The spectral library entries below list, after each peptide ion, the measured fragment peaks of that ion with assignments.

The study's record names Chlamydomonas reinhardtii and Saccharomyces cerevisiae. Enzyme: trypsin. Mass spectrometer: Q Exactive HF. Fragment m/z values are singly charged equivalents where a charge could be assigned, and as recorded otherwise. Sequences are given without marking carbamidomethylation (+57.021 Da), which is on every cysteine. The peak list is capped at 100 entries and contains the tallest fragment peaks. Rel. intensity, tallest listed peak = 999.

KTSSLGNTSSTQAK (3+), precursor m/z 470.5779
100.949   31
104.071   90
110.071   65
112.051   173
114.118   31
120.081   35
122.081   999
129.066   59
129.103   437 <y1-H2O>
130.087   61 <y1-NH3>
134.993   58
135.048   126
136.062   316
136.074   43
140.000   34
147.113   161 <y1>
173.128   55
175.120   82
178.054   49
201.124   33 <y2-NH3>
216.099   57
218.151   56 <y2>
225.245   130
240.135   33
244.166   59
254.157   30
258.109   47
275.170   29
275.206   62
306.049   96
346.206   39 <y3>
386.015   70
447.256   106 <y4>
534.286   198 <y5>
588.776   41
621.319   180 <y6>
688.366   40 <b7>
811.326   57
1195.422   34
Reliability: almost certain, 99%

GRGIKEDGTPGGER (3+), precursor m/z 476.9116
102.055   56 <Imm-E>
104.053   147
110.072   103
112.087   16 <Imm-R-NH3>
122.081   15
125.176   11
129.103   286
130.069   23
130.086   36
130.097   15
136.076   46
141.066   16
147.113   60
155.081   24
159.077   28
166.062   19
175.091   90
175.119   134 <y1>
178.054   24
183.113   22
186.124   28
187.072   30
195.088   15
197.104   13 <b2-NH3>
200.140   22
203.085   56
204.134   91
210.026   21
211.108   18
223.156   23
225.414   25
228.134   46
234.123   18
240.134   39
244.167   12
249.950   13
251.151   78
265.118   16
265.961   27
267.960   56
286.654   24
304.211   17
312.184   32 <b6-H2O++>
315.174   28
321.190   20 <b6++>
322.187   46
332.229   38
338.670   16
356.239   37 <a4>
360.234   15
372.176   16
384.235   48 <b4>
401.262   25
412.209   24
413.252   91
418.204   93 <y4>
443.259   25
443.741   47
461.280   42
471.234   28 <precursor-NH3+++>
508.251   25
512.331   25 <b5>
515.256   567 <y5>
552.290   24
590.315   25
612.315   17
614.303   30
619.301   12
629.338   34
640.810   15
647.339   70
661.360   25
673.327   38 <y7>
696.313   20
709.375   144
726.401   515
734.358   15
756.400   47 <b7>
788.350   23 <y8>
791.393   57
797.427   13
813.413   17 <b8>
840.435   90
896.455   47 <b9-H2O>
914.460   13 <b9>
953.529   999
959.428   13
977.449   110
1096.495   40
1114.513   208
1298.632   97
Reliability: almost certain, 99%